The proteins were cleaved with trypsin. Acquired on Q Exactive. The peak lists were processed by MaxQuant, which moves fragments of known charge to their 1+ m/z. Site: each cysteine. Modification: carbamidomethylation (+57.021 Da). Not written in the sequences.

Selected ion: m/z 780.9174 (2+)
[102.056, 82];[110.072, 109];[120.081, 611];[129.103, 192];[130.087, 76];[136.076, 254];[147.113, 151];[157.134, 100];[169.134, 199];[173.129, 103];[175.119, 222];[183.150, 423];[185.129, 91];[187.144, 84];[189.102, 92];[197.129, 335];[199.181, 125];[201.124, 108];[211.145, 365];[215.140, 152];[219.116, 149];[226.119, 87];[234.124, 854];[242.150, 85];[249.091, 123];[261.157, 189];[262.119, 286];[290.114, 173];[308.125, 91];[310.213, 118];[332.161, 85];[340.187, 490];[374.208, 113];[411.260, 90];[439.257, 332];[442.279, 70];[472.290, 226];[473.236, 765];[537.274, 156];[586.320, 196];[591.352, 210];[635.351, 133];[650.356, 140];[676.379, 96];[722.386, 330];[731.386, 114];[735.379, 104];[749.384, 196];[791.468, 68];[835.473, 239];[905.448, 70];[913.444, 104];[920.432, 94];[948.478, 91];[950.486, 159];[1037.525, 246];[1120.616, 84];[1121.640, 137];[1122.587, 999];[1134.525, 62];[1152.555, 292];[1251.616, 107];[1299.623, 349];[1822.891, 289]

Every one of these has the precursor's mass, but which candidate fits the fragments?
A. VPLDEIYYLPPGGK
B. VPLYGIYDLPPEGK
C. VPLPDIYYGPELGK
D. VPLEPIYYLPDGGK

Option: D; peptide: VPLEPIYYLPDGGK.

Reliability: 99%
Annotation: 1122.587 [y10], 473.236 [y5], 340.187 [internal-PLE], 197.129 [b2], 439.257 [b4], 722.386 [y13-H2O²⁺], 136.076 [imm Y], 169.134 [a2], 749.384 [y7], 586.320 [y6], 129.103 [y1-H2O], 261.157 [y3], 537.274 [internal-PIYY], 147.113 [y1], 650.356 [internal-PIYYL], 310.213 [b3], 731.386 [y13²⁺], 374.208 [internal-PIY], 411.260 [a4], 102.056 [imm E], 130.087 [y1-NH3]